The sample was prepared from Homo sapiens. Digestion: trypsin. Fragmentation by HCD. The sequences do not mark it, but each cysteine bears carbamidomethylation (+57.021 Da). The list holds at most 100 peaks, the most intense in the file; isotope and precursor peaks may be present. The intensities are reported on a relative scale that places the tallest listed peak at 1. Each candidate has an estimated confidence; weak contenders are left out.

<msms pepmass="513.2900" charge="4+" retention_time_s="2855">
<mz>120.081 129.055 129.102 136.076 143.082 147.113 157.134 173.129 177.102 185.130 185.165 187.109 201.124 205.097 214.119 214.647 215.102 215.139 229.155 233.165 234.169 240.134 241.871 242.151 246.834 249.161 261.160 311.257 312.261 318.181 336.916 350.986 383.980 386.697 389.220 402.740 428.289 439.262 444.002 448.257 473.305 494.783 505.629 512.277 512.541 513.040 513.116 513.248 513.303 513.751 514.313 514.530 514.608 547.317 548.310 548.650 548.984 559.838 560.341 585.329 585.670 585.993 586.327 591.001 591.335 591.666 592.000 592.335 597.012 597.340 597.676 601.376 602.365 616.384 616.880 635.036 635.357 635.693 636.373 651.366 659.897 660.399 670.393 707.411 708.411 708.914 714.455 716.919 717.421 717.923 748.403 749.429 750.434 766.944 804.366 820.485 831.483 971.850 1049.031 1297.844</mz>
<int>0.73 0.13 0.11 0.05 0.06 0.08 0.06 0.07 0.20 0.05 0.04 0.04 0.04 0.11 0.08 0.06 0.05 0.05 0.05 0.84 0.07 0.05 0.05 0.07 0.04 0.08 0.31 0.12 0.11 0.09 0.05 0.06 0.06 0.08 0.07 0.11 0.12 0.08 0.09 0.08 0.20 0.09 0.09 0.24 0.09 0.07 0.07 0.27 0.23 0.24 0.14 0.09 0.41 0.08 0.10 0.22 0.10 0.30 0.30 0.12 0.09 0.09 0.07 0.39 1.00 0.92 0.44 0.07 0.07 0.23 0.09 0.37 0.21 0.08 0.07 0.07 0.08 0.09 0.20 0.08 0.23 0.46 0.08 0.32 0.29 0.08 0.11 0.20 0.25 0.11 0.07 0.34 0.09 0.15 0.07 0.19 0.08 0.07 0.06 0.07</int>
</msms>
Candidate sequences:
#1 FLQEVN(+0.98)SLIQKPSHPLAK | 95%
PTMs: deamidation on N6; Formula: C94H152N24O27; Mass error: +2.4 ppm; Bond coverage: 12 of 17; Source protein: Probable E3 ubiquitin-protein ligase HECTD4 (HECTD4, Q9Y4D8); Position in protein: 1027-1044; Organism: Homo sapiens; Neutral mass: 2049.131 Da
Labelled peaks: 120.08 -> immonium F, 129.10 -> y1-18, 147.11 -> y1, 201.12 -> y2-17, 214.65 -> y4(2+), 233.17 -> a2, 234.17 -> a2 isotope, 261.16 -> b2, 318.18 -> y6-17(2+), 389.22 -> b3, 428.29 -> y4, 439.26 -> y8(2+), 494.78 -> y9-17(2+), 548.31 -> y5-17, 559.84 -> y10(2+), 560.34 -> y10(2+) isotope, 597.34 -> y16(3+), 597.68 -> y16(3+) isotope, 616.38 -> y11(2+), 635.04 -> y17(3+), 635.36 -> b17(3+), 635.69 -> b17(3+) isotope, 651.37 -> b11(2+), 659.90 -> y12(2+), 717.42 -> y13(2+), 717.92 -> y13(2+) isotope, 749.43 -> y7, 750.43 -> y7 isotope, 766.94 -> y14(2+), 831.48 -> y15(2+)